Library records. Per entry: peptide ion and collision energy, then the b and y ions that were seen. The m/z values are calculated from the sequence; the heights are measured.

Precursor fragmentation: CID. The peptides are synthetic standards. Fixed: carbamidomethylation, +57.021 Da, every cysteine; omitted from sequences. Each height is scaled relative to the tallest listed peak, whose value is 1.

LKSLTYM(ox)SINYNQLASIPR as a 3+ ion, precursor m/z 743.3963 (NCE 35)
(543.3250, 1.00) y5
(656.4090, 0.59) y6
(472.2878, 0.41) y4
(843.4320, 0.38) b14(2+)
(786.8900, 0.34) b13(2+)
(272.1717, 0.23) y2
(784.4676, 0.21) y7
(898.5105, 0.21) y8
(722.8607, 0.17) b12(2+)
(878.9506, 0.16) b15(2+)
(979.0086, 0.15) b17(2+)
(1175.6167, 0.14) y10
(385.2558, 0.11) y3
(922.4666, 0.10) b16(2+)
(1053.5649, 0.10) b9
(1061.5739, 0.09) y9
(665.8392, 0.08) b11(2+)
(853.4488, 0.08) b7
(588.3120, 0.07) y10(2+)
(706.4134, 0.07) b6
(1167.6078, 0.07) b10
(688.3701, 0.06) y12(2+)
(761.8878, 0.06) y13(2+)
(531.2905, 0.05) y9(2+)
(584.3076, 0.05) b10(2+)
(940.4808, 0.05) b8
(893.9432, 0.04) y15(2+)
(1330.6711, 0.04) b11
(1444.7141, 0.04) b12
(242.1863, 0.02) b2
(442.3024, 0.02) b4
(449.7589, 0.02) y8(2+)
(527.2861, 0.02) b9(2+)
(644.8541, 0.02) y11(2+)
(994.0013, 0.02) y17(2+)
(1027.5350, 0.02) b18(2+)
(392.7374, 0.01) y7(2+)
(470.7440, 0.01) b8(2+)

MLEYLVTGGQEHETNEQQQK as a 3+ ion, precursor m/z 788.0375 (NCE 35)
(856.8953, 1.00) y15(2+)
(1059.4904, 0.92) y18(2+)
(807.3611, 0.79) y14(2+)
(756.8373, 0.72) y13(2+)
(994.9691, 0.64) y17(2+)
(913.4374, 0.51) y16(2+)
(728.3266, 0.20) y12(2+)
(749.3902, 0.17) b6
(650.3218, 0.15) b5
(850.4379, 0.12) b7
(1116.0323, 0.11) y19(2+)
(537.2377, 0.07) b4
(374.1744, 0.06) b3
(635.7866, 0.04) y10(2+)
(699.8159, 0.04) y11(2+)
(851.8907, 0.04) b15(2+)
(907.4594, 0.04) b8
(245.1318, 0.03) b2
(744.3454, 0.03) b13(2+)
(571.2653, 0.02) y9(2+)
(875.4218, 0.02) y7
(964.4808, 0.02) b9
(1108.4999, 0.02) b19(2+)
(531.2885, 0.01) y4
(774.3741, 0.01) y6
(916.4120, 0.01) b16(2+)
(980.4413, 0.01) b17(2+)

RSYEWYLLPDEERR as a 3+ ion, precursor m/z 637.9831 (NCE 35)
(878.4205, 1.00) y13(2+)
(998.4730, 0.96) b7
(885.3890, 0.85) b6
(801.3849, 0.81) y6
(869.4152, 0.71) b13(2+)
(401.1961, 0.65) y6(2+)
(295.1562, 0.63) y4(2+)
(722.3256, 0.43) b5
(1111.5571, 0.41) b8
(688.8515, 0.37) y10(2+)
(536.2463, 0.35) b4
(1323.6368, 0.31) b10
(457.7382, 0.28) y7(2+)
(1581.7220, 0.27) b12
(589.3052, 0.21) y4
(443.1981, 0.17) b6(2+)
(230.6350, 0.16) y3(2+)
(595.8118, 0.15) y9(2+)
(499.7402, 0.13) b7(2+)
(514.2802, 0.12) y8(2+)
(704.3322, 0.12) y5
(834.9045, 0.12) y12(2+)
(331.2201, 0.11) y2
(914.4690, 0.09) y7
(352.6697, 0.08) y5(2+)
(460.2627, 0.08) y3
(556.2822, 0.08) b8(2+)
(604.8086, 0.07) b9(2+)
(1452.6794, 0.07) b11
(361.6665, 0.05) b5(2+)
(407.2037, 0.05) b3
(753.3728, 0.05) y11(2+)
(1027.5531, 0.05) y8
(662.3220, 0.03) b10(2+)
(726.8433, 0.01) b11(2+)
(791.3646, 0.01) b12(2+)

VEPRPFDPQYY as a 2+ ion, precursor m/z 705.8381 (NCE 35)
(615.3011, 1.00) b10(2+)
(591.7825, 0.71) y9(2+)
(841.4203, 0.48) b7
(570.2559, 0.47) y4
(1066.5316, 0.27) b9
(345.1445, 0.18) y2
(1182.5579, 0.17) y9
(482.2722, 0.09) b4
(929.4039, 0.09) y7
(533.7695, 0.08) b9(2+)
(726.3933, 0.07) b6
(685.2828, 0.06) y5
(229.1183, 0.04) b2
(656.3038, 0.02) y10(2+)
(1229.5950, 0.02) b10
(938.4730, 0.01) b8

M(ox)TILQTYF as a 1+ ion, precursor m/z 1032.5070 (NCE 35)
(867.4280, 1.00) b7
(704.3647, 0.43) b6
(671.3399, 0.32) y5
(603.3171, 0.29) b5
(558.2559, 0.25) y4
(362.1744, 0.17) b3
(475.2585, 0.07) b4
(430.1973, 0.03) y3
(784.4240, 0.03) y6

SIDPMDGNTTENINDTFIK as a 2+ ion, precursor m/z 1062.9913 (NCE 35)
(905.4198, 1.00) y16(2+)
(962.9333, 0.34) y17(2+)
(964.5098, 0.17) y8
(1466.7122, 0.15) y13
(737.3828, 0.13) y6
(1194.6001, 0.08) y10
(1295.6478, 0.08) y11
(1093.5524, 0.06) y9
(508.3130, 0.05) y4
(659.2705, 0.05) b6
(1581.7391, 0.05) y14
(830.3349, 0.04) b8
(850.4669, 0.04) y7
(931.3826, 0.04) b9
(1388.5999, 0.04) b13
(623.3399, 0.03) y5
(1032.4303, 0.03) b10
(1161.4729, 0.03) b11
(407.2653, 0.02) y3
(1019.4753, 0.02) y18(2+)
(1275.5157, 0.02) b12
(1409.6907, 0.02) y12
(716.2920, 0.01) b7
(1617.6697, 0.01) b15

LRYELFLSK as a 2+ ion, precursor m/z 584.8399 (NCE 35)
(935.5349, 1.00) b7
(822.4509, 0.56) b6
(1022.5670, 0.43) b8
(234.1448, 0.30) y2
(562.2984, 0.21) b4
(675.3824, 0.19) b5
(899.4873, 0.16) y7
(347.2289, 0.14) y3
(607.3813, 0.14) y5
(494.2973, 0.10) y4
(511.7871, 0.06) b8(2+)
(270.1924, 0.04) b2
(411.7291, 0.04) b6(2+)
(468.2711, 0.04) b7(2+)
(433.2558, 0.02) b3
(528.2979, 0.02) y8(2+)
(736.4240, 0.02) y6

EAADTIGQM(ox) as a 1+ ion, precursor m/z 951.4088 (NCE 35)
(565.2650, 1.00) y5
(786.3629, 0.92) b8
(601.2828, 0.83) b6
(351.1333, 0.50) y3
(464.2173, 0.48) y4
(751.3291, 0.45) y7
(680.2920, 0.24) y6
(658.3043, 0.16) b7
(387.1510, 0.10) b4
(294.1118, 0.09) y2
(488.1987, 0.08) b5

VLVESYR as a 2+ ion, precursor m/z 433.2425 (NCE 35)
(653.3253, 1.00) y5
(213.1598, 0.39) b2
(554.2569, 0.24) y4
(312.2282, 0.09) b3
(327.1663, 0.08) y5(2+)
(425.2143, 0.08) y3
(766.4094, 0.04) y6
(338.1823, 0.02) y2
(441.2708, 0.01) b4